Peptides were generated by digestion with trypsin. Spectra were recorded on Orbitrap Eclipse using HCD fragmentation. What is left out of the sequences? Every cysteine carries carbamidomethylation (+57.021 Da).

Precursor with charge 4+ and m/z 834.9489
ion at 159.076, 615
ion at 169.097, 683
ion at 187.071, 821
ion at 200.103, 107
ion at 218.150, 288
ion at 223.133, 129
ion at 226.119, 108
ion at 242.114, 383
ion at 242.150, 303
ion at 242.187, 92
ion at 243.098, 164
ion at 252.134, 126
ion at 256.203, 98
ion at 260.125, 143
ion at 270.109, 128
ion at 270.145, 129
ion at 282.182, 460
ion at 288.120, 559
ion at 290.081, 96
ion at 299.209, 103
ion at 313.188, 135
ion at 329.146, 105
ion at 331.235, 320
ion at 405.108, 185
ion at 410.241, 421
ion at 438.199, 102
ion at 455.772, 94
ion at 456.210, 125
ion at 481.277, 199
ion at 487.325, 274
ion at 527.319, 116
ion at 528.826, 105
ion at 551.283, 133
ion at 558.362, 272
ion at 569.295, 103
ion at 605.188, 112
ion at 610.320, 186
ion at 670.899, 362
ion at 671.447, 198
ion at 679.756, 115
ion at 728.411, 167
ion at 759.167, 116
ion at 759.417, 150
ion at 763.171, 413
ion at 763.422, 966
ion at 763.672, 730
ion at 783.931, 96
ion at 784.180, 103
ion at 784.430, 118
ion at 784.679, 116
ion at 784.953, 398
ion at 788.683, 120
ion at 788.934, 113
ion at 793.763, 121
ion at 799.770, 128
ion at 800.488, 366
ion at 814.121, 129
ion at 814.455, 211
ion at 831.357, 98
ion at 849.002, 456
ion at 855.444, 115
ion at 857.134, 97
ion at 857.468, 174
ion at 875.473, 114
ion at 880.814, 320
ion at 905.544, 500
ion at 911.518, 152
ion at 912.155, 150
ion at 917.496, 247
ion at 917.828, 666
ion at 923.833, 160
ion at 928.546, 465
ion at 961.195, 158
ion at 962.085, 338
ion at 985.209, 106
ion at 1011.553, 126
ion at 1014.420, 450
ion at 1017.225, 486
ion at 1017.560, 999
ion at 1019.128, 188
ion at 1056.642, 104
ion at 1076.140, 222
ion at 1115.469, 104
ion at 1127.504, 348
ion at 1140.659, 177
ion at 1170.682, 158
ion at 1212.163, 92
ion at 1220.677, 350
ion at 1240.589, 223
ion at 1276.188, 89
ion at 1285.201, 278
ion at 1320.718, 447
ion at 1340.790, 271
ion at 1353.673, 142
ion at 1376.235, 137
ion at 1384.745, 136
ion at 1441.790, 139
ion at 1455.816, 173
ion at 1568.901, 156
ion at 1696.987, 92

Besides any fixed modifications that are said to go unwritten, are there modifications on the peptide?
The answer is no.

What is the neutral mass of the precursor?
It is 3335.766 Da, since (m/z − 1.00728) × 4 gives that value.

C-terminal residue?
The residue is lysine (K).

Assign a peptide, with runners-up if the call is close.
* DATPALQAECEDIIIKLDGLNKQELAGVLAK, 0.99

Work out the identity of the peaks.
1017.56 (y28^3 M+1) | 763.42 (y28^4 M+1) | 187.07 (b2) | 763.67 (y28^4 M+2) | 169.10 (int PA) | 159.08 (a2) | 288.12 (b3) | 905.54 (y17^2) | 1017.23 (y28^3) | 928.55 (y9) | 282.18 (int PAL) | 849.00 (y16^2) | 1320.72 (y24^2) | 410.24 (int PALQ) | 763.17 (y28^4) | 784.95 (y15^2) | 800.49 (y8) | 670.90 (y13^2) | 1220.68 (y22^2) | 962.09 (y18^2) | 331.24 (y3) | 880.81 (y24^3) | 242.15 (int LQ) | 218.15 (y2) | 1285.20 (y23^2) | 487.33 (y5) | 558.36 (y6) | 1340.79 (y13) | 1076.14 (y20^2) | 814.46 (y22^3 M+1) | 481.28 (int PALQA) | 671.45 (y7) | 610.32 (int PALQAE) | 405.11 (int CED) | 1140.66 (y21^2) | 857.47 (y23^3 M+1) | 1455.82 (y14) | 728.41 (y14^2) | 1170.68 (y11) | 961.20 (y26^3) | 1568.90 (y15) | 911.52 (y9-NH3) | 260.13 (a3) | 1376.24 (y25-NH3^2) | 1384.75 (y25^2) | 313.19 (int ALQ) | 551.28 (b6-H2O) | 270.15 (int ATP) | 814.12 (y22^3) | 270.11 (b3-H2O) | 252.13 (int ATP-H2O) | 456.21 (b5) | 200.10 (int QA) | 329.15 (int QAE) | 528.83 (y10^2) | 1056.64 (y10) | 569.30 (b6) | 438.20 (b5-H2O) | 857.13 (y23^3) | 290.08 (int EC) | 455.77 (y9-H2O^2) | 242.19 (int IK) | 1696.99 (y16) | 1212.16 (y22-NH3^2) | 1276.19 (y23-H2O^2)